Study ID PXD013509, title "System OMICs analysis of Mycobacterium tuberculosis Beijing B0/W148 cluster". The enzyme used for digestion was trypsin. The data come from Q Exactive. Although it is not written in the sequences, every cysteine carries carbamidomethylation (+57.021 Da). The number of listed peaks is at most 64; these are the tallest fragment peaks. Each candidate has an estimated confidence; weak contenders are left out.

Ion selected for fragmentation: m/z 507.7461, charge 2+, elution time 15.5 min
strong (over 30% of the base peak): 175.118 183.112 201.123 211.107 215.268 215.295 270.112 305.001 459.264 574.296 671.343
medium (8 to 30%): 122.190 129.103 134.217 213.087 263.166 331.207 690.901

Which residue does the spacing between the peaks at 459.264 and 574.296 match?
gap=115.032; residue=aspartate (D); residue mass=115.027

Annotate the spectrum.
175.118 → y1 +R
331.207 → y3 +VG
459.264 → y5 +GA
574.296 → y6 +D
671.343 → y7 +P
211.107 → b2-H2O
201.123 → a2
213.087 → int. DP

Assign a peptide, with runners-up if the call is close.
1. EVDPDGAVGR (prob. 99%)

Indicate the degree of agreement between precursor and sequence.
Computed m/z 507.7462, giving -0.1 ppm error.

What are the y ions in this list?
y1, y3, y5, y6 and y7.